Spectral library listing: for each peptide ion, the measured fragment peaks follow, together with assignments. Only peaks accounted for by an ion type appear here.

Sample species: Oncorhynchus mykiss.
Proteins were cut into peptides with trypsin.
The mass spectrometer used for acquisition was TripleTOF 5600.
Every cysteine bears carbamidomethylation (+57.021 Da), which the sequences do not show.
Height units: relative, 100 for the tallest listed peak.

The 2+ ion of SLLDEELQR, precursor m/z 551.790
201.125 87 b(2)
286.153 53 y(2)-NH3
303.174 44 y(2)
372.177 29 internal-EEL
416.267 72 y(3)
674.340 98 y(5)
789.369 100 y(6)
902.461 44 y(7)
How sure: good